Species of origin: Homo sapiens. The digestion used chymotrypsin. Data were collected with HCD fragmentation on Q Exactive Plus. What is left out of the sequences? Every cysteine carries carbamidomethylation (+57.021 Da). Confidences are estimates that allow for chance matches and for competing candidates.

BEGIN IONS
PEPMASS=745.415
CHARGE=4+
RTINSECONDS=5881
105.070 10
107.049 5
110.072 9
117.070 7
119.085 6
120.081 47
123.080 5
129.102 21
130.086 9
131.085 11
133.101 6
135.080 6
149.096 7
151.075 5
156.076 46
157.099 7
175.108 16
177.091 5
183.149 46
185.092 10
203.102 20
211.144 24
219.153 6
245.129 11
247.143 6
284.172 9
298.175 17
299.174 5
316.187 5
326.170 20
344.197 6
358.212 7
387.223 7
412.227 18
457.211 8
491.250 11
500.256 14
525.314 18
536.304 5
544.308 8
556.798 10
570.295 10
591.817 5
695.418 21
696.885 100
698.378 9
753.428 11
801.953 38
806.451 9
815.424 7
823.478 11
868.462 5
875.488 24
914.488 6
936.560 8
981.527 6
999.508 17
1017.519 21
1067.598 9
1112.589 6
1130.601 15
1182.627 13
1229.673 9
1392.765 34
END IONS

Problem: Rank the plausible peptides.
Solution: TTIAAEKNSTIVFPLPIDMLQGIIGAKH (confident, 99%)

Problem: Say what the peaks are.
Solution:
ion	m/z
y1	156.08
y2	284.17
y4	412.23
y5	525.31
y7	695.42
y8	823.48
y9	936.56
y10	1067.60
y11	1182.63
y11++	591.82
y13	1392.77
y13++	696.89
y14++	753.43
y15++	801.95
y16++	875.49
b2	203.10
b3	316.19
b4	387.22
b10	1017.52
b11	1130.60
b12	1229.67
y8-NH3	806.45
b2-H2O	185.09
b3-H2O	298.18
b10-H2O	999.51
b10-H2O++	500.26
b11-H2O	1112.59
b11-H2O++	556.80
a2	175.11
PL-CO internal	183.15
PL internal	211.14
FP internal	245.13
VF internal	247.14
PID internal	326.17
VFP internal	344.20
FPL internal	358.21
PIDM internal	457.21
PLPID internal	536.30
PIDML internal	570.30
Imm-H	110.07
Imm-F	120.08

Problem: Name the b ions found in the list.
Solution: b2, b3, b4, b10, b11 and b12.

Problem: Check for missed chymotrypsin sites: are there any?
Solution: 1 altogether: after L20.

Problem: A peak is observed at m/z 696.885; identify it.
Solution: That's y13++ at m/z 696.885, in other words the last 13 residues (PIDMLQGIIGAKH), charge 2+.

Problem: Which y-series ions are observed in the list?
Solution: y1, y2, y4, y5, y7, y8, y9, y10, y11, y13, y14, y15 and y16.